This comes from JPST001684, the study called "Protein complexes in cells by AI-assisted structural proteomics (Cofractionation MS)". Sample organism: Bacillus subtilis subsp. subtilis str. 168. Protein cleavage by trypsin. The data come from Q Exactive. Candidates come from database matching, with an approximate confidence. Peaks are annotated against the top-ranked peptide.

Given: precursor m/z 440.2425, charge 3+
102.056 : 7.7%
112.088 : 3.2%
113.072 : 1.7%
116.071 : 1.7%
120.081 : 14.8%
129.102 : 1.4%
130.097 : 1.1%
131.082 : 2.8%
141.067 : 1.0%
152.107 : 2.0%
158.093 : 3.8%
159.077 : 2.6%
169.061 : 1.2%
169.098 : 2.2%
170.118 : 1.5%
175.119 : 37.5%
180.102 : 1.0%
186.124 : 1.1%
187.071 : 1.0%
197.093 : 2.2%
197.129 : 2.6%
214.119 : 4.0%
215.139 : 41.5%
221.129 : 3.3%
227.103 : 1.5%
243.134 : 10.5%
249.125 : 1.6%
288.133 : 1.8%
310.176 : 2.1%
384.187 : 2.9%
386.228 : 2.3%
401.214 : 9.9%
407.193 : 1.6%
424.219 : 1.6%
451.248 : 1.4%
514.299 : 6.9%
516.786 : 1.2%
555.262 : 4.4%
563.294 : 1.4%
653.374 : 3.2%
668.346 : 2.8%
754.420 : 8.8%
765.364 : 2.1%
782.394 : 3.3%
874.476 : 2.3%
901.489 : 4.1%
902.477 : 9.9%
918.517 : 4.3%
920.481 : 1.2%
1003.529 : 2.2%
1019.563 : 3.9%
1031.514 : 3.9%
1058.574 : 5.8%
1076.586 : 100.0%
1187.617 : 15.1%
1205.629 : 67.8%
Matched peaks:
| m/z | ion |
|---|---|
| 1076.59 | y9 |
| 1205.63 | y10 |
| 215.14 | a2 |
| 175.12 | y1 |
| 1187.62 | y10-H2O |
| 120.08 | immonium F |
| 243.13 | b2 |
| 401.21 | y3 |
| 754.42 | y6-NH3 |
| 102.06 | immonium E |
| 514.30 | y4 |
| 1058.57 | y9-H2O |
| 1019.56 | y8 |
| 158.09 | y1-NH3 |
| 221.13 | internal-TF-CO |
| 112.09 | immonium R-NH3 |
| 653.37 | y5-NH3 |
| 384.19 | y3-NH3 |
| 131.08 | internal-GT-CO |
| 159.08 | internal-GT |
| 386.23 | y6^2 |
| 407.19 | internal-GTFT |
| 249.13 | internal-TF |
| 227.10 | internal-PE |
| 451.25 | b8-NH3^2 |
| 169.06 | internal-EG-H2O |
| 141.07 | internal-GT-H2O |
| 187.07 | internal-EG |
Putative peptide: LEGTFTRLPER (0.99)
Modifications: none
Molecular formula: C58H95N17O18
Share of listed intensity explained: 84%
Taxon: Bacillus subtilis
Precursor neutral mass: 1317.706 Da
Residues whose order the peaks leave open: T4-F5, T6-R7, P9-E10